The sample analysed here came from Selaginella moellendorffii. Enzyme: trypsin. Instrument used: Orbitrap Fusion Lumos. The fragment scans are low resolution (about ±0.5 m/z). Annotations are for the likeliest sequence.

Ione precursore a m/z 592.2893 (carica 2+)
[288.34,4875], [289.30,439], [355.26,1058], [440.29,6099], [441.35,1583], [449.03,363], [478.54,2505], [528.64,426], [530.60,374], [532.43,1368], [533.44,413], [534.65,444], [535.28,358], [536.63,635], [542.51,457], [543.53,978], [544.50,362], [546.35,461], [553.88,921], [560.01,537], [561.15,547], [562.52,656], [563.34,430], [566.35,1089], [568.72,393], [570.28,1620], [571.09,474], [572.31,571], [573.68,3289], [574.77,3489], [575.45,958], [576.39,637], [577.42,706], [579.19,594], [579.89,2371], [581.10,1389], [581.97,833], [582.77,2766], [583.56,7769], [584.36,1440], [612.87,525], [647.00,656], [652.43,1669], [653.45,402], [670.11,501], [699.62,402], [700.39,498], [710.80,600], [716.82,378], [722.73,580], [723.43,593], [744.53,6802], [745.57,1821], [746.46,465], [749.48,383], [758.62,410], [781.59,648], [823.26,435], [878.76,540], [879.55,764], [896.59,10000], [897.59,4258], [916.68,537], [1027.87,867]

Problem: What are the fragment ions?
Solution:
288.34,y2
440.29,b4
441.35,b4 isotope
532.43,y4
533.44,y4 isotope
583.56,precursor-H2O++
652.43,b6
653.45,b6 isotope
744.53,y6
745.57,y6 isotope
781.59,b7
879.55,b8-NH3
896.59,b8
897.59,b8 isotope

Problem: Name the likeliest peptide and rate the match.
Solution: {"RPADPDEDLR": "near certain, 99%"}